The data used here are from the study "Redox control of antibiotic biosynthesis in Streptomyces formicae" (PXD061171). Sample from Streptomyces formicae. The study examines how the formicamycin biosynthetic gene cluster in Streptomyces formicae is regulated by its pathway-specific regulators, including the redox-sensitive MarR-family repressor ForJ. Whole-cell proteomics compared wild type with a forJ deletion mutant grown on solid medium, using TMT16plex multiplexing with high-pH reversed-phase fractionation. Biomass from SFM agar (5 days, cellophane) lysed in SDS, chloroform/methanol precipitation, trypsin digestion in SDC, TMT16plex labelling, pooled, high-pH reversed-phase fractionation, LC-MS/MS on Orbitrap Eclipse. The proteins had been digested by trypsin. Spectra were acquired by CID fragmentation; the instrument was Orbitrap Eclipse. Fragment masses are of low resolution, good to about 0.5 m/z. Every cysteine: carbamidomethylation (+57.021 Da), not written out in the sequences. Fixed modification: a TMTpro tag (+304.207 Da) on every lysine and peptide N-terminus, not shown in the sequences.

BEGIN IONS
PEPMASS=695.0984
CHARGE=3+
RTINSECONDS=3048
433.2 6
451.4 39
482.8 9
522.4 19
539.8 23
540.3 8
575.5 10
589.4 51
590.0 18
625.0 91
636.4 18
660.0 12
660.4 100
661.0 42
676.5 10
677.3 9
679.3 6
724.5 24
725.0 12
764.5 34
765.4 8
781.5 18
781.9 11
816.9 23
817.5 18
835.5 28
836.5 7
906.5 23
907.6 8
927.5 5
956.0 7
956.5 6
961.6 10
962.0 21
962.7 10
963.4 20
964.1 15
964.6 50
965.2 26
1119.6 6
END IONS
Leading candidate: KGAVNVAAAGNAK
Conf.: 0.99
PTMs: only the fixed ones | Formula: C73[13C]21H162N20[15N]6O25 | Precursor error: +0.1 ppm | Share of listed intensity explained: 68% | Cleavages seen: 8 of 12 | Source protein: Secreted subtilisin-like protease (KY5_1732, A0A291Q4P7) | Protein positions: 329-341 | Species: Streptomyces formicae | Neutral mass: 2082.273 Da | Residues whose order the peaks leave open: K1-V4, A9-G10
Peak annotations:
| m/z | ion |
|---|---|
| 451.4 | y1 |
| 482.8 | b4(2+) |
| 522.4 | y2 |
| 539.8 | b5(2+) |
| 589.4 | b6(2+) |
| 625.0 | b7(2+) |
| 636.4 | y3 |
| 660.4 | b8(2+) |
| 676.5 | y4-17 |
| 724.5 | b10(2+) |
| 764.5 | y5 |
| 765.4 | y5 13C |
| 781.5 | b11(2+) |
| 816.9 | b12(2+) |
| 835.5 | y6 |
| 836.5 | y6 13C |
| 906.5 | y7 |
| 907.6 | y7 13C |
| 964.6 | b4 |
| 1119.6 | y9 |